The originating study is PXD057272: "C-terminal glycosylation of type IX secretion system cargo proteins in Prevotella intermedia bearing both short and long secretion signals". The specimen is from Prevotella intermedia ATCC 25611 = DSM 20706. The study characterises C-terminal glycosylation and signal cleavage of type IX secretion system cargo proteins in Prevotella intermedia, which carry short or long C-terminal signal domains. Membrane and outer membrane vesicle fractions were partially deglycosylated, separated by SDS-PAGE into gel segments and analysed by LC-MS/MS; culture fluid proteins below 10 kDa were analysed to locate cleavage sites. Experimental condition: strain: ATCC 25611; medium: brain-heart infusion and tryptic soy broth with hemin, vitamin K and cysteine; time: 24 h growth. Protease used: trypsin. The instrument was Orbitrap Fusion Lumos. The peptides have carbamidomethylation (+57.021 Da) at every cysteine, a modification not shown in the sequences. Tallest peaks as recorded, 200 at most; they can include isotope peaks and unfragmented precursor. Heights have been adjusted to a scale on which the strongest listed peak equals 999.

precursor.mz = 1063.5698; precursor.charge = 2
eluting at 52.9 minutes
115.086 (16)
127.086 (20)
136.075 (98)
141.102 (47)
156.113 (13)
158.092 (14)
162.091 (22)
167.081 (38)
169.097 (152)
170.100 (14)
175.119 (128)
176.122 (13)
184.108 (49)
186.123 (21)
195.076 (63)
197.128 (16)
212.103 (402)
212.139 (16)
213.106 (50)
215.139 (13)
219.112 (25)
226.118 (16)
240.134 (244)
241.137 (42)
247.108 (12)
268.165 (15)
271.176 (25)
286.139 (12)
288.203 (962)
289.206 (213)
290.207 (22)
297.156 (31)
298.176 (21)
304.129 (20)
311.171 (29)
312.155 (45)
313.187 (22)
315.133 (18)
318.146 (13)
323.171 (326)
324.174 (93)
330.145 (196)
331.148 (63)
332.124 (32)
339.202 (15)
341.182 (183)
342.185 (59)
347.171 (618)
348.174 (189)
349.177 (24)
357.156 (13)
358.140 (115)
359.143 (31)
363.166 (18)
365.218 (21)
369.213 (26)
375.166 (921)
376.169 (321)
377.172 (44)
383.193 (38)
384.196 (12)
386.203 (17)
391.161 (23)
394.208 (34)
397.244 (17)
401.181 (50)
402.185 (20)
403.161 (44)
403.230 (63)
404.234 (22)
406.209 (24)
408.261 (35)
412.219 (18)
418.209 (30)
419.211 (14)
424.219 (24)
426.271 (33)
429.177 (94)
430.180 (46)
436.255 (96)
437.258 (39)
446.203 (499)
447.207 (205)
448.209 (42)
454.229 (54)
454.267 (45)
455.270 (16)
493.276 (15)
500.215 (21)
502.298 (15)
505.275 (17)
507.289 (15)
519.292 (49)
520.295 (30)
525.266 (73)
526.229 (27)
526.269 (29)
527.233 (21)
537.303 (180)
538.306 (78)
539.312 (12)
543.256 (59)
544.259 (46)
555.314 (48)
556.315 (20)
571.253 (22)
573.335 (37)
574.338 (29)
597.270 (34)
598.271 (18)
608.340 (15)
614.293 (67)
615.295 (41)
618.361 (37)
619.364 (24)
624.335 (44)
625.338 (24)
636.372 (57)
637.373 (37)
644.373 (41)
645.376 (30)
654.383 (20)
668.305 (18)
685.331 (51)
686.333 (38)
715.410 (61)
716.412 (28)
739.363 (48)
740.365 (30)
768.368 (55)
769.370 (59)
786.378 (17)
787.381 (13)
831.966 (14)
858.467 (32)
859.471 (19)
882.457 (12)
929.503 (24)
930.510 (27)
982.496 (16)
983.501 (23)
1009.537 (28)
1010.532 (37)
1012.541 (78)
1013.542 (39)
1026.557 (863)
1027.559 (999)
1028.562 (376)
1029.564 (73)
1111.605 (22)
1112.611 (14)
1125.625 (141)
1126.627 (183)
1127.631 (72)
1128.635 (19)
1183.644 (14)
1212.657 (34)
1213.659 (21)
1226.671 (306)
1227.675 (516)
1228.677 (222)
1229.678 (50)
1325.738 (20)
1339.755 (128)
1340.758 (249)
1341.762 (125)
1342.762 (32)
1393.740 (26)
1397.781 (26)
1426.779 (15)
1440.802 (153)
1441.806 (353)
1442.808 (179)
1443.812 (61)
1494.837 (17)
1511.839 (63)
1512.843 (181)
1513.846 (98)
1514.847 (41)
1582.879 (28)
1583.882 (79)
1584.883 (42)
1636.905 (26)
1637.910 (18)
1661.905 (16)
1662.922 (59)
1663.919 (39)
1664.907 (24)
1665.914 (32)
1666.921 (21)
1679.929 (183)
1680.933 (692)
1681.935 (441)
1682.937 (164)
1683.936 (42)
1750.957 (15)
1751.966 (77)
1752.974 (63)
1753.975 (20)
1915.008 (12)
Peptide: QGYAPAATIQVPAE(me)AAAVDLR [90%]
Theoretical neutral mass: 2125.1168 Da
Precursor mass error: +3.9 ppm
Share of listed intensity explained: 32%
Source protein: Trypsin (CTI16_05770, A0AAJ3RKW2)
Protein positions: 753-773
Protein's organism: Prevotella intermedia
Precursor neutral mass: 2125.125 Da
Ion assignments:
175.119	y1
288.203	y2
403.230	y3
502.298	y4
573.335	y5
644.373	y6
715.410	y7
858.467	y8
929.503	y9
1026.557	y10
1125.625	y11
271.176	y2-17
386.203	y3-17
1009.537	y10-17
332.124	b3-17
403.161	b4-17
500.215	b5-17
571.253	b6-17
983.501	b10-18
158.092	a2
240.134	internal APA
268.165	internal VPA
286.139	internal AE(me)A
311.171	internal APAA
312.155	internal PAE(me)
313.187	internal AAAV
341.182	internal PAAT
383.193	internal PAE(me)A
454.229	internal PAE(me)AA
454.267	internal PAATI
525.266	internal PAE(me)AAA
136.075	imm Y
176.122	y1+i
241.137	internal APA+i
289.206	y2+i
290.207	y2+2i
342.185	internal PAAT+i
384.196	internal PAE(me)A+i
404.234	y3+i
455.270	internal PAATI+i
526.269	internal PAE(me)AAA+i
645.376	y6+i
716.412	y7+i
859.471	y8+i
930.510	y9+i
1027.559	y10+i
1028.562	y10+2i
1029.564	y10+3i
1126.627	y11+i
1127.631	y11+2i
1128.635	y11+3i